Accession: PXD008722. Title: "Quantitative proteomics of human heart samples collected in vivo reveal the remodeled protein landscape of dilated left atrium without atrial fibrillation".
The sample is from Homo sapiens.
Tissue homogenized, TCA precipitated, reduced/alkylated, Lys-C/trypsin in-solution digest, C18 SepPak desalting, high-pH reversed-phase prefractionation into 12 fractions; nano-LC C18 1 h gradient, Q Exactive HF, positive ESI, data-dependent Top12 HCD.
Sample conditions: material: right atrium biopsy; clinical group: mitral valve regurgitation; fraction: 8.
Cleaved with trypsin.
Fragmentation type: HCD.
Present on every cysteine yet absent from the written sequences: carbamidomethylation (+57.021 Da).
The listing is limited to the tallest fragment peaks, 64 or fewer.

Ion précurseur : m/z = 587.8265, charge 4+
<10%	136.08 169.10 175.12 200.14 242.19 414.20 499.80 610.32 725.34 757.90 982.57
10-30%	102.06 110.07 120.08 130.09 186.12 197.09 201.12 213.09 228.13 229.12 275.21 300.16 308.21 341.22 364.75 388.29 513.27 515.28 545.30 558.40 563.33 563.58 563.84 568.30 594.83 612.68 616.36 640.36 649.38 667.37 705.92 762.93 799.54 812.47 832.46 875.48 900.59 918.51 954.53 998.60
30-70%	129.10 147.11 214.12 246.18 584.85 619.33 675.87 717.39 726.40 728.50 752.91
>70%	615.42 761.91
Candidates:
1. VNVEAPDVNLEGLGGKLKGPDVK 99%
PTMs: none | Molecular formula: C103H174N28O34 | Calculated monoisotopic mass: 2347.2747 Da | Error: +0.9 ppm | Explained intensity: 37% | Cleavages seen: 11 of 22 | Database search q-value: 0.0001 | Source protein: Neuroblast differentiation-associated protein AHNAK (AHNAK, Q09666) | Residues: 664-686 | Measured neutral mass: 2347.277 Da
Annotation: Imm-E 102.06, y1-H2O+ 129.10, y1-NH3+ 130.09, y1+ 147.11, a2+ 186.12, b2-NH3+ 197.09, b2+ 214.12, GLG internal 228.13, y2+ 246.18, VEA internal 300.16, NVEA internal 414.20, y10++ 499.80, b5+ 513.27, y5+ 515.28, y12++ 584.85, b6+ 610.32, y18+++ 612.68, y13++ 649.38, y14++ 705.92, b7+ 725.34, y16++ 812.47, y18++ 918.51, y10+ 998.60